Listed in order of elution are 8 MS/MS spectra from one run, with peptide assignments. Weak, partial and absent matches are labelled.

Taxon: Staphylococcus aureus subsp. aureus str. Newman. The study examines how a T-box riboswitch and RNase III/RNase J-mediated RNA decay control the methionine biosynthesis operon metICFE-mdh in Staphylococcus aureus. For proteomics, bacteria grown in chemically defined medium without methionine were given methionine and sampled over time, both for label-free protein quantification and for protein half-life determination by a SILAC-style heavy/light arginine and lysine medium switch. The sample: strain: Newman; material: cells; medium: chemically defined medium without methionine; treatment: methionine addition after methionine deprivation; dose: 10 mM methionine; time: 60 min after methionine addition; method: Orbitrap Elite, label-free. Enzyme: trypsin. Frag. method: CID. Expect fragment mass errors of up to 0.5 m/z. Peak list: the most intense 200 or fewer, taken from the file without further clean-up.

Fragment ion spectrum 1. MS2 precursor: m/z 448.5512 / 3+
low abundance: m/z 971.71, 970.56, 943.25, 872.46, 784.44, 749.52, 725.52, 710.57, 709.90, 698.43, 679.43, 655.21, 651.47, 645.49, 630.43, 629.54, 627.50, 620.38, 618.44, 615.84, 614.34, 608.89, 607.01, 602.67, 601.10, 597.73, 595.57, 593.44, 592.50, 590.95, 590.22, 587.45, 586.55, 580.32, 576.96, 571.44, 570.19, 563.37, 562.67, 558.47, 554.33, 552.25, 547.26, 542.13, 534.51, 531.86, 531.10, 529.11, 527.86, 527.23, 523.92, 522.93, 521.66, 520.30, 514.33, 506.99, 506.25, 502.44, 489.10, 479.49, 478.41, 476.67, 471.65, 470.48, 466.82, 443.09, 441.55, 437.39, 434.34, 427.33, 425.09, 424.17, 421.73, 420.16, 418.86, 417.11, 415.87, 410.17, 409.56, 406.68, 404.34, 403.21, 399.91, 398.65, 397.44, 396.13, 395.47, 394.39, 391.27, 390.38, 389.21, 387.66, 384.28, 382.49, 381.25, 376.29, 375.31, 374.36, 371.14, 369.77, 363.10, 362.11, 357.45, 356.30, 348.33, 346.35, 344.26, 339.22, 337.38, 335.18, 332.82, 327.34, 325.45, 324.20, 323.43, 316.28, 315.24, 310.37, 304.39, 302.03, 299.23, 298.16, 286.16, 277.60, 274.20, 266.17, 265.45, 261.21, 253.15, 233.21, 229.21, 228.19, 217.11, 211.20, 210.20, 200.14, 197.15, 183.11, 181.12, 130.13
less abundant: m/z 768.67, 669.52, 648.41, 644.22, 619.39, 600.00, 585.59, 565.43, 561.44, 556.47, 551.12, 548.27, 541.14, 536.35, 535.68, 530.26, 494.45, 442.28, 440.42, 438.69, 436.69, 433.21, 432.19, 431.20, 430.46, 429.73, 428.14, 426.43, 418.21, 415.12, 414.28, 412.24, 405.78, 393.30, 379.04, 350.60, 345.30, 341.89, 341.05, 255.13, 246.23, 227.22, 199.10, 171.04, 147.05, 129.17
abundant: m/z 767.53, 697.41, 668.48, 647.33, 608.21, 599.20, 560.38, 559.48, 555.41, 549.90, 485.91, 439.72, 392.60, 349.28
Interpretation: M[Oxidation]PFSS[Dehydrated]VHDAQVK
Probability correct: 15%
Could also be: M[Oxidation]PFS[Dehydrated]SVHDAQVK - 15%; anything else - 70%
Fragment annotation (top candidate): 147.05 [y1]; 217.11 [a2]; 246.23 [y2]; 349.28 [y6++]; 374.36 [y3]; 392.60 [b7++]; 485.91 [b9++]; 548.27 [b5]; 549.90 [b10++]; 560.38 [y5]; 561.44 [y5 13C]; 599.20 [b11++ or y11++]; 647.33 [b6]; 648.41 [b6 13C]; 697.41 [y6]; 698.43 [y6 13C]; 784.44 [b7]

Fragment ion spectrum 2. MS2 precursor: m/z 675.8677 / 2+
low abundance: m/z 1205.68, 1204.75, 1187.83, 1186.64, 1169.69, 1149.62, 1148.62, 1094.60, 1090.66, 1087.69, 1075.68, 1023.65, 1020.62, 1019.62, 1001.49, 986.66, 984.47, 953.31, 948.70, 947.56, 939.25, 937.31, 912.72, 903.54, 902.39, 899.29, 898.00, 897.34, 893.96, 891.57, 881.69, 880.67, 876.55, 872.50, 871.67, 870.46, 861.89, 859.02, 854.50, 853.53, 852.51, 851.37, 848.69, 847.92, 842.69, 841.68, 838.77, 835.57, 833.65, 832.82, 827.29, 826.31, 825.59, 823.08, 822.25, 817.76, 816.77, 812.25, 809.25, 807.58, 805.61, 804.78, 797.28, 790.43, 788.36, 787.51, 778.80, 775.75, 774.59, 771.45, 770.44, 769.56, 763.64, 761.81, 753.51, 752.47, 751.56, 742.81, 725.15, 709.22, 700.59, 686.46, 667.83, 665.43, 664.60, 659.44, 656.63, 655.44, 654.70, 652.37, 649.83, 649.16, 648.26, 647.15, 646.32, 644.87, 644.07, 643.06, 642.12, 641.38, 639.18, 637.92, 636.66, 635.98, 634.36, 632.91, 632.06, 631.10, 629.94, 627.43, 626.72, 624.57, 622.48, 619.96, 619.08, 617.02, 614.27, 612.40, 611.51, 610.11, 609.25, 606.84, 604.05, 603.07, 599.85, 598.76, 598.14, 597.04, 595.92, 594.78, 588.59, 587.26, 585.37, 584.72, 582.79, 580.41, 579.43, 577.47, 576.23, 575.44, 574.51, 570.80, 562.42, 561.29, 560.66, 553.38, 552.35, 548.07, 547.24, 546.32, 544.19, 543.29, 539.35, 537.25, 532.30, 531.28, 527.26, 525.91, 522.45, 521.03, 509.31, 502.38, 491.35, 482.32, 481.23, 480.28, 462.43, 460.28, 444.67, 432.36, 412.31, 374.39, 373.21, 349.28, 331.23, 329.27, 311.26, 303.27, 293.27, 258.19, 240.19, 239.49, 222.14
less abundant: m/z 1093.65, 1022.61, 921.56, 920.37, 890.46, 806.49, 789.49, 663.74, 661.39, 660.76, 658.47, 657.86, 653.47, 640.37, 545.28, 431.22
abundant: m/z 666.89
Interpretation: EKATDFIDK[Carbamidomethyl]VK
Probability correct: 75%
Could also be: anything else - 25%
Fragment annotation: 240.19 [b2-H2O]; 431.22 [y3]; 432.36 [y3 13C]; 527.26 [b5-H2O]; 545.28 [b5]; 546.32 [y4]; 611.51 [y10++]; 666.89 [parent-H2O++]; 789.49 [y6-NH3]; 790.43 [y6-NH3 13C]; 806.49 [y6]; 807.58 [y6 13C]; 902.39 [b8-H2O]; 920.37 [b8]; 921.56 [y7]; 1022.61 [y8]; 1023.65 [y8 13C]; 1093.65 [y9]; 1094.60 [y9 13C]; 1186.64 [b10-H2O]; 1187.83 [b10-H2O 13C]

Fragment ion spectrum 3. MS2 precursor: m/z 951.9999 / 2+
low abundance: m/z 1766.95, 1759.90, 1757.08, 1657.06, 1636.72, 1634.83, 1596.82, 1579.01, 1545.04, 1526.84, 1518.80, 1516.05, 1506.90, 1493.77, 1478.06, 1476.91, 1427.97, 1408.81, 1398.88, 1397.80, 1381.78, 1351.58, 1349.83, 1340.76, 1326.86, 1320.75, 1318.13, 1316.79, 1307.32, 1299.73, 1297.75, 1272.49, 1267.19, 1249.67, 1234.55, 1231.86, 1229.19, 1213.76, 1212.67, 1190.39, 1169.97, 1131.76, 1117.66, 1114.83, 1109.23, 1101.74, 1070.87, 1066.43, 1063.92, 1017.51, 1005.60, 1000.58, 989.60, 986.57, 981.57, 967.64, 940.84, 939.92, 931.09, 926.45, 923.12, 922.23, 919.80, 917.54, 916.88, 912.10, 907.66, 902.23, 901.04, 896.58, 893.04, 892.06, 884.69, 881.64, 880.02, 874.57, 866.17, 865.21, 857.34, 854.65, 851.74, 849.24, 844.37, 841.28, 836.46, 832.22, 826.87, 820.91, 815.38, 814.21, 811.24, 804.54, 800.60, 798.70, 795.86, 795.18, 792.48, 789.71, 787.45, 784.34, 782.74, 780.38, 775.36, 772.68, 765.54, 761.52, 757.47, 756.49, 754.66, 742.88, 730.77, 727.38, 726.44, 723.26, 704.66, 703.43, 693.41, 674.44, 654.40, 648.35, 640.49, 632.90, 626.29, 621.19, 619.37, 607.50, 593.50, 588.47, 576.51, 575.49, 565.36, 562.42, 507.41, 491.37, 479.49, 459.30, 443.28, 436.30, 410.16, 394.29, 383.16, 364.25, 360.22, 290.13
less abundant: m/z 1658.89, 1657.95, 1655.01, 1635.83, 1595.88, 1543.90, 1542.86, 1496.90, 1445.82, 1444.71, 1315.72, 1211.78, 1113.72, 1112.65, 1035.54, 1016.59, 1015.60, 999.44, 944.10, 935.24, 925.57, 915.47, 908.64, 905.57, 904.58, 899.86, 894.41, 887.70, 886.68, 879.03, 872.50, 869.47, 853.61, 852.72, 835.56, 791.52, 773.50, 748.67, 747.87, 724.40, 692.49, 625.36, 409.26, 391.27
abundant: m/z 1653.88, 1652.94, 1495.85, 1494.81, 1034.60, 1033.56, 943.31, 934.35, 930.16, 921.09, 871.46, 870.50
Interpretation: HIGTPGEVLEPGQQ[Deamidated]VNVK
Probability correct: 95%
Explained intensity: 55%; Bond coverage: 14 of 17; Order not shown by the fragments: H1-I2, P11-Q13
Fragment annotation: 290.13 [b3-H2O]; 391.27 [b4-H2O]; 409.26 [b4]; 410.16 [b4 13C]; 459.30 [y4]; 588.47 [y5]; 674.44 [b7-H2O]; 791.52 [b8]; 792.48 [b8 13C]; 870.50 [y8]; 871.46 [y8 13C]; 879.03 [b17++]; 904.58 [b9]; 905.57 [b9 13C]; 943.31 [parent-H2O++]; 981.57 [y9-H2O]; 999.44 [y9]; 1000.58 [y9 13C]; 1015.60 [b10-H2O]; 1033.56 [b10]; 1034.60 [b10 13C]; 1112.65 [y10]; 1113.72 [y10 13C]; 1211.78 [y11]; 1212.67 [y11 13C]; 1297.75 [b13-H2O]; 1315.72 [b13]; 1316.79 [b13 13C]; 1340.76 [y12]; 1397.80 [y13]; 1398.88 [y13 13C]; 1444.71 [b14]; 1445.82 [b14 13C]; 1476.91 [y14-H2O]; 1478.06 [y14-H2O 13C]; 1494.81 [y14]; 1495.85 [y14 13C]; 1526.84 [b15-NH3]; 1543.90 [b15]; 1545.04 [b15 13C]; 1595.88 [y15]; 1596.82 [y15 13C]; 1635.83 [y16-NH3]; 1636.72 [y16-NH3 13C]; 1652.94 [y16]; 1653.88 [y16 13C]; 1657.95 [b16]; 1658.89 [b16 13C]

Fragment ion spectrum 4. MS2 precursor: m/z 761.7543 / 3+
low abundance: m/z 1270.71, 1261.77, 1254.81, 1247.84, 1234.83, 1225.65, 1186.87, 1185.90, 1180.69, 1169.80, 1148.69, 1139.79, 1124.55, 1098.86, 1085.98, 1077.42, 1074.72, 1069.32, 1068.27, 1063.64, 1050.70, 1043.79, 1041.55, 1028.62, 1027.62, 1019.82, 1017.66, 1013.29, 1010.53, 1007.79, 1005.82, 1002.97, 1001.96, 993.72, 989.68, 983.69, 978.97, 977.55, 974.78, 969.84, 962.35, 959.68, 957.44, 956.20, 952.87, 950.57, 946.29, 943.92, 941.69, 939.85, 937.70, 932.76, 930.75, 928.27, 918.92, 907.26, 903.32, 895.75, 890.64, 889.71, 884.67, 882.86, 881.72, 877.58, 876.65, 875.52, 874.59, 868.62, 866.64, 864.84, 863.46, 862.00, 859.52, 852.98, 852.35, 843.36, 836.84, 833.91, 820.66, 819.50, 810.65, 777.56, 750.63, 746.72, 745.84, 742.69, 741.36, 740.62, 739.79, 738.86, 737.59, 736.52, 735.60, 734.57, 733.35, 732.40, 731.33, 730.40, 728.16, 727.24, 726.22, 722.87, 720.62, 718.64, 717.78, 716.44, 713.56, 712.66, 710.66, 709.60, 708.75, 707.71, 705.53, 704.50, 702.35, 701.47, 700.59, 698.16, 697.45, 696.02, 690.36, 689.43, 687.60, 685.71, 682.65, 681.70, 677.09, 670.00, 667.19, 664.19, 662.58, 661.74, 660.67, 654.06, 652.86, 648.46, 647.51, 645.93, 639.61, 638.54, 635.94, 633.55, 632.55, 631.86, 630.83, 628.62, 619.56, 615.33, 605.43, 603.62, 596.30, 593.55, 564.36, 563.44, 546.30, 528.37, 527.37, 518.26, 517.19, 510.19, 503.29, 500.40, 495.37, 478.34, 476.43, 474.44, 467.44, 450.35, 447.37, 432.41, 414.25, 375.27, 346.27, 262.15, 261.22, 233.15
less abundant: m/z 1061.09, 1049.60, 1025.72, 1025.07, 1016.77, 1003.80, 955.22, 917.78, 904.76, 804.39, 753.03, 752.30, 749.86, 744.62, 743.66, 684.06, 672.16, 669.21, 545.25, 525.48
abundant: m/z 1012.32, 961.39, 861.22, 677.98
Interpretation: YAQSLNVNAHPVIVGP[Oxidation]ITFVK
Probability correct: 40%
Could also be: YAQSLNVNAHP[Oxidation]VIVGPITFVK - 10%; anything else - 50%
Fragment annotation (top candidate): 593.55 [y11++]; 677.98 [y19-H2O+++]; 684.06 [y19+++]; 697.45 [y13++]; 777.56 [y7]; 861.22 [y16++]; 876.65 [y8]; 877.58 [y8 13C]; 917.78 [y17++]; 961.39 [b9 or y18++]; 989.68 [y9]; 1025.07 [y19++]

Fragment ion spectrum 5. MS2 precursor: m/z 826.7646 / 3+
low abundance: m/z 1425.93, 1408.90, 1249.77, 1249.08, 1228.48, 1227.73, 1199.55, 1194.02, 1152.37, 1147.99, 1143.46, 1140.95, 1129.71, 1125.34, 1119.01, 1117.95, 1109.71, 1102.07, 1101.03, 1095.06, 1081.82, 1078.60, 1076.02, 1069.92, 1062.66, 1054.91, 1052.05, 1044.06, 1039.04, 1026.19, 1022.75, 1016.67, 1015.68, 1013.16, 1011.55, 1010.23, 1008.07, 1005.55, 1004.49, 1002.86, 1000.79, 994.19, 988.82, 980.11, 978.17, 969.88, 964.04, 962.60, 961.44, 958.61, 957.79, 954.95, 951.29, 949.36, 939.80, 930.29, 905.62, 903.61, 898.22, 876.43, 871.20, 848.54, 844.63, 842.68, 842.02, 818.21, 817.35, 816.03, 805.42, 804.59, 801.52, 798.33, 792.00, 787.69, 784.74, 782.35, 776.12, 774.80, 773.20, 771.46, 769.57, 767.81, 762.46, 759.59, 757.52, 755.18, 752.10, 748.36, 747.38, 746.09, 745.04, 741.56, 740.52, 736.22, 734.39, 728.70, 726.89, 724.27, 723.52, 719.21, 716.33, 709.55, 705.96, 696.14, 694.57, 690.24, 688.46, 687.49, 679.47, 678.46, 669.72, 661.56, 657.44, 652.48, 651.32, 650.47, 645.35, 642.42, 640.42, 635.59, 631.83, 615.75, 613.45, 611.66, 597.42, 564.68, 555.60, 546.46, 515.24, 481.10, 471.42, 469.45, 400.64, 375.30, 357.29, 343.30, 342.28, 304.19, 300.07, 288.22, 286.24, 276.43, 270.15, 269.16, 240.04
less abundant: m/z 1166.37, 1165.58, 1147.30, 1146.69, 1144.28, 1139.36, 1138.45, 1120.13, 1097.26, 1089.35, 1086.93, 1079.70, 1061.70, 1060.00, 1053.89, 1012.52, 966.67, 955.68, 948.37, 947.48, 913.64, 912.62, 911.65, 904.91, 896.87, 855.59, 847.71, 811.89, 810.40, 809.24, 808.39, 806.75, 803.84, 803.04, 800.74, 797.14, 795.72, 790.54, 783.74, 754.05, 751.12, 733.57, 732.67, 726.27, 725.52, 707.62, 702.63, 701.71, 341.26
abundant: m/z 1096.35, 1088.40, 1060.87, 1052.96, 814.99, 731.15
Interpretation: not identified

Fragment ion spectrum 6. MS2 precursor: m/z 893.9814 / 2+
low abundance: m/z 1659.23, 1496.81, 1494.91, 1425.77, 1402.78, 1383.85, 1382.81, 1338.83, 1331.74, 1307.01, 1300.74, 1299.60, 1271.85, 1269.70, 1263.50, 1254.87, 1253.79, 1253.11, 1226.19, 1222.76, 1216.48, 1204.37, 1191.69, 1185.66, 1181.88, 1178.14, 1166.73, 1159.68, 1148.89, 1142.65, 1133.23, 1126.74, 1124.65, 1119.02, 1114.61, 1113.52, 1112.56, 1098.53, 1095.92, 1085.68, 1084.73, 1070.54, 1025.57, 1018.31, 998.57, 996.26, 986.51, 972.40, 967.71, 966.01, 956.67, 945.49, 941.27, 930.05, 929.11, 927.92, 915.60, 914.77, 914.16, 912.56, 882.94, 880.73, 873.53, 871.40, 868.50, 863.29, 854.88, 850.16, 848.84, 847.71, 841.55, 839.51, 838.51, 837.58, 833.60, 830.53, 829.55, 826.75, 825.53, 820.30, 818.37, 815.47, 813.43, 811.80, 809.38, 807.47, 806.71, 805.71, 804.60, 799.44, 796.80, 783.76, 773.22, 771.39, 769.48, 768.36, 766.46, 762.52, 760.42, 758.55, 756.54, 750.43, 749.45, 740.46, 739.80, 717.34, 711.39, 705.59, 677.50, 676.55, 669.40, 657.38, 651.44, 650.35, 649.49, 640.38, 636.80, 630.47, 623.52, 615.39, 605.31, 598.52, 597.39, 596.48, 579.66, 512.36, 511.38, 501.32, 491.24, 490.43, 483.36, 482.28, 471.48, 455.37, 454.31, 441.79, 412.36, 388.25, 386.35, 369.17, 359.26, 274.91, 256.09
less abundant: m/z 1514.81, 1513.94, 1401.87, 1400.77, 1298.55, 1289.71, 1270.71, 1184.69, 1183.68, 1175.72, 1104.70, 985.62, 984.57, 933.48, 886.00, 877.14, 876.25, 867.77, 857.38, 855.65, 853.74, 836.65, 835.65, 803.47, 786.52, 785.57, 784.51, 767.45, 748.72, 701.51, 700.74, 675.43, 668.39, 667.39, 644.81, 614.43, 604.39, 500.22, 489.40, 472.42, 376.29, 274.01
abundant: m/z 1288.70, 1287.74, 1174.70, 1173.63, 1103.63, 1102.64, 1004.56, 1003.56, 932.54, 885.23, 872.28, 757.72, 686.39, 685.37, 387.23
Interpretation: [Carbamidomethyl]-TDLINAVAEQADLTKK
Probability correct: 65%
Could also be: TD[Carbamidomethyl]LINAVAEQADLTKK - 5%; anything else - 30%
Fragment annotation (top candidate): 256.09 [b2-H2O]; 274.01 [b2]; 376.29 [y3]; 387.23 [b3]; 388.25 [b3 13C]; 482.28 [b4-H2O]; 489.40 [y4]; 490.43 [y4 13C]; 500.22 [b4]; 501.32 [b4 13C]; 597.39 [b5-NH3]; 598.52 [b5-NH3 13C]; 604.39 [y5]; 605.31 [y5 13C]; 614.43 [b5]; 615.39 [b5 13C]; 667.39 [b6-H2O]; 668.39 [b6-NH3]; 669.40 [b6-NH3 13C]; 675.43 [y6]; 676.55 [y6 13C]; 685.37 [b6]; 686.39 [b6 13C]; 756.54 [a7]; 757.72 [y14++]; 766.46 [b7-H2O]; 767.45 [b7-NH3]; 768.36 [b7-NH3 13C]; 784.51 [b7]; 785.57 [b7 13C]; 803.47 [y7]; 804.60 [y7 13C]; 838.51 [b8-NH3]; 885.23 [parent-H2O++]; 932.54 [y8]; 933.48 [y8 13C]; 984.57 [b9]; 1003.56 [y9]; 1004.56 [y9 13C]; 1102.64 [y10]; 1103.63 [y10 13C]; 1112.56 [b10]; 1113.52 [b10 13C]; 1173.63 [y11]; 1174.70 [y11 13C]; 1183.68 [b11]; 1184.69 [b11 13C]; 1270.71 [y12-NH3]; 1271.85 [y12-NH3 13C]; 1287.74 [y12]; 1288.70 [y12 13C]; 1298.55 [b12]; 1299.60 [b12 13C]; 1382.81 [y13-H2O]; 1400.77 [y13]; 1401.87 [y13 13C]; 1496.81 [y14-NH3]; 1513.94 [y14]; 1514.81 [y14 13C]

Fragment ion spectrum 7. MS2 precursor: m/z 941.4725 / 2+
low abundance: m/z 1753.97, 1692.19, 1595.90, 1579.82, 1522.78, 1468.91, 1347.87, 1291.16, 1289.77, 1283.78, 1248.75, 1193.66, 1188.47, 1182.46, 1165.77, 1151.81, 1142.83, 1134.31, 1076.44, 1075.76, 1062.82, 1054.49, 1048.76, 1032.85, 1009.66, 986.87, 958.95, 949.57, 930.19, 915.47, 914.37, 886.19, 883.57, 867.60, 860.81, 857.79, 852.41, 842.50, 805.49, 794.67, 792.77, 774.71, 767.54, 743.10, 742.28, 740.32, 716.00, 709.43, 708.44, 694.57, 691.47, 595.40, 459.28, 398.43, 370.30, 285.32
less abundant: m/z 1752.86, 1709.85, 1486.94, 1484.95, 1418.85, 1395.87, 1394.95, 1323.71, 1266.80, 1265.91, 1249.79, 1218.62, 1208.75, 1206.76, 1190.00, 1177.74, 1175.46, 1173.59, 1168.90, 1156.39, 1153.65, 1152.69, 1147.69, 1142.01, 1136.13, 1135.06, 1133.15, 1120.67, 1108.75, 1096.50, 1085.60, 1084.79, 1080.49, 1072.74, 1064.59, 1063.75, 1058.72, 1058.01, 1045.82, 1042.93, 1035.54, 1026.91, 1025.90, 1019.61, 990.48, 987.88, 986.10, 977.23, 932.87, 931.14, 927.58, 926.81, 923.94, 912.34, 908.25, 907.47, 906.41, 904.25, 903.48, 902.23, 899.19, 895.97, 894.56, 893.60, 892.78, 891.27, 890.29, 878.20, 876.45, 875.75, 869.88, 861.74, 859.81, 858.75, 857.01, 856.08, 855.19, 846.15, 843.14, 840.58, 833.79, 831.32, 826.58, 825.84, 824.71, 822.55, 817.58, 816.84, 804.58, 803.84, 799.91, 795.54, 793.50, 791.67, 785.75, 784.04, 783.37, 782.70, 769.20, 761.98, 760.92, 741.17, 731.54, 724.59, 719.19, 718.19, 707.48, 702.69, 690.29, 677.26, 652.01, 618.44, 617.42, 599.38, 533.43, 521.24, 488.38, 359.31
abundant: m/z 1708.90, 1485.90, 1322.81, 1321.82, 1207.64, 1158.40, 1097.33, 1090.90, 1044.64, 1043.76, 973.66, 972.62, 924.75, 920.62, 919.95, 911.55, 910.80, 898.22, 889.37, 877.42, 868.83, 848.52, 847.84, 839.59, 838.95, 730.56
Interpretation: AVNLYDYANQLEQ[Deamidated]ALR
Probability correct: 95%
Explained intensity: 16%; Bond coverage: 12 of 15; Order not shown by the fragments: V2-N3, A14-R16
Fragment annotation: 285.32 [b3]; 359.31 [y3]; 398.43 [b4]; 488.38 [y4]; 533.43 [a5]; 617.42 [y5]; 730.56 [y6]; 731.54 [y6 13C]; 822.55 [b7-NH3]; 839.59 [b7]; 840.58 [b7 13C]; 858.75 [y7]; 893.60 [b8-NH3]; 906.41 [y15++]; 910.80 [b8]; 972.62 [y8]; 1043.76 [y9]; 1152.69 [b10]; 1153.65 [b10 13C]; 1206.76 [y10]; 1248.75 [b11-NH3]; 1265.91 [b11]; 1321.82 [y11]; 1394.95 [b12]; 1484.95 [y12]

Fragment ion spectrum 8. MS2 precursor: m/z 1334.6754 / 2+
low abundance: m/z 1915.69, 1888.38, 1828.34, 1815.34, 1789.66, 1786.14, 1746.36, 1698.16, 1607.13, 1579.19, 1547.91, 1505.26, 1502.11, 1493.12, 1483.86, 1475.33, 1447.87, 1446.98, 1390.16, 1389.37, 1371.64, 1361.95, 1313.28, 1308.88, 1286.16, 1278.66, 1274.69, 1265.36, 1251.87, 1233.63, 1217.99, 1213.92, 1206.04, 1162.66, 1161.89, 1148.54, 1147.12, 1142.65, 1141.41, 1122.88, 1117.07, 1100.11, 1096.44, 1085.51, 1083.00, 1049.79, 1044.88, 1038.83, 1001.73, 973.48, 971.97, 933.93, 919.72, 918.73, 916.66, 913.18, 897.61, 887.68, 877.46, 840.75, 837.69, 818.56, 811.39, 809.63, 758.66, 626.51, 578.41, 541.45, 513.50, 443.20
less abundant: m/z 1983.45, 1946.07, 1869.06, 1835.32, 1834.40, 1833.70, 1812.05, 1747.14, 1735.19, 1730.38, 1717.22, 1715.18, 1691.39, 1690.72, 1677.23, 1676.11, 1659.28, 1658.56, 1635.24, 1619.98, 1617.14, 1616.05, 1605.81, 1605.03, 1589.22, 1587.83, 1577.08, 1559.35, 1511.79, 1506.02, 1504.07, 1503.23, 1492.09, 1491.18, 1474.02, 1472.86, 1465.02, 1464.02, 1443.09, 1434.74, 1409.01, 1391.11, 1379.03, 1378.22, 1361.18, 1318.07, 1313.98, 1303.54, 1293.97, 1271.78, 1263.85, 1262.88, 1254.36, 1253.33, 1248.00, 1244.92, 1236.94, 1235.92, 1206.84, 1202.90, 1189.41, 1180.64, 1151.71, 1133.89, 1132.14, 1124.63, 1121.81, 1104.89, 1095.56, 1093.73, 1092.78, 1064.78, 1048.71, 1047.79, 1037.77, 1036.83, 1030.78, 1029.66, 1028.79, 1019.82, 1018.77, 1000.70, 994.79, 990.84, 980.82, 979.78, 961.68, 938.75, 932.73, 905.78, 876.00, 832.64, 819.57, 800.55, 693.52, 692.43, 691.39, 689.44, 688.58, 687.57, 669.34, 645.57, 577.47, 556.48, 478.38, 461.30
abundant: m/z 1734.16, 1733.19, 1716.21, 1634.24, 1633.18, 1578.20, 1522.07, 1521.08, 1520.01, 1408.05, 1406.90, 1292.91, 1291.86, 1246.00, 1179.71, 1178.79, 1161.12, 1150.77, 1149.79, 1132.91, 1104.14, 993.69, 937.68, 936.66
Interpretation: unidentified